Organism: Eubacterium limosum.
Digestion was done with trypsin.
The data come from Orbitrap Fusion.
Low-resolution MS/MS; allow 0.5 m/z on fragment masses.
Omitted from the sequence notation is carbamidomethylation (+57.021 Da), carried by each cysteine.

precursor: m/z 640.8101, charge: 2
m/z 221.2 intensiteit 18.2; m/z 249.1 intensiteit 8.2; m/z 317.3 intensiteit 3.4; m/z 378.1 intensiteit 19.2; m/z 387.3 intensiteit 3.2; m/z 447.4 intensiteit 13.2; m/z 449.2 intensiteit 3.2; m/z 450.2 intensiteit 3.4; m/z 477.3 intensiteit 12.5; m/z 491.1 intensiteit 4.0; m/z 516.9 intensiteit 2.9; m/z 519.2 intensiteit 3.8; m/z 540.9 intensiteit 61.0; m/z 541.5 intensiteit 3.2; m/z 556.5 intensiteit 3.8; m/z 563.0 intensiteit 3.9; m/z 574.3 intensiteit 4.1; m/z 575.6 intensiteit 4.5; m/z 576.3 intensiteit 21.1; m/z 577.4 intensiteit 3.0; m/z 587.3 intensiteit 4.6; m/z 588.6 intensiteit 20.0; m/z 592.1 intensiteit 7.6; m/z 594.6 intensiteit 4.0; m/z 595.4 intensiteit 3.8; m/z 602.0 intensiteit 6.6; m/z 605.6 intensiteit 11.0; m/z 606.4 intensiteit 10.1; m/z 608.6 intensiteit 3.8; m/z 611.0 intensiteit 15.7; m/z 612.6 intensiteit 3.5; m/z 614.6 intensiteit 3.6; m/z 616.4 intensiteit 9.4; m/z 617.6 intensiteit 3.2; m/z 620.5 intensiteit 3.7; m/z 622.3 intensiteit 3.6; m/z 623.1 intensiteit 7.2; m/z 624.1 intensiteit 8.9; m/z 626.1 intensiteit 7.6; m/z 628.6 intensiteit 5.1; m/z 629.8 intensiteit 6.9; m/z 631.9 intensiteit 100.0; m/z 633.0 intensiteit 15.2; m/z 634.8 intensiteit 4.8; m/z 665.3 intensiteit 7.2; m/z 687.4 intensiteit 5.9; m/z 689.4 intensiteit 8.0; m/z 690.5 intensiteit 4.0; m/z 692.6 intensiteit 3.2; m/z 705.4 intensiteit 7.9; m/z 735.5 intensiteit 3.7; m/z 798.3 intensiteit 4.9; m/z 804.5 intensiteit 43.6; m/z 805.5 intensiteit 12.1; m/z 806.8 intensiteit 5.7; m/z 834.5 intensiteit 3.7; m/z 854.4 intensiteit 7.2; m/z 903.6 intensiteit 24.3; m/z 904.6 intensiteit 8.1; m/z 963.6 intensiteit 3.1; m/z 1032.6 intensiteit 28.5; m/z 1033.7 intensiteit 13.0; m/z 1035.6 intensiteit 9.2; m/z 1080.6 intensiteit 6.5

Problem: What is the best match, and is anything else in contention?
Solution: TFEVDIENSAR - very high, 99%

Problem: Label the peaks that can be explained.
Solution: y4 = 447.4, y5 = 576.3, y6 = 689.4, y7 = 804.5, y8 = 903.6, y9 = 1032.6, y9 2+ = 516.9, b2 = 249.1, b3 = 378.1, b4 = 477.3, b6 = 705.4, b7 = 834.5, b9 = 1035.6, b5-H2O = 574.3, b6-H2O = 687.4, a2 = 221.2, a4 = 449.2, precursor-H2O 2+ = 631.9, y5 isotope = 577.4, y6 isotope = 690.5, y7 isotope = 805.5, y8 isotope = 904.6, y9 isotope = 1033.7

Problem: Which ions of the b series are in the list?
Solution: b2, b3, b4, b6, b7 and b9.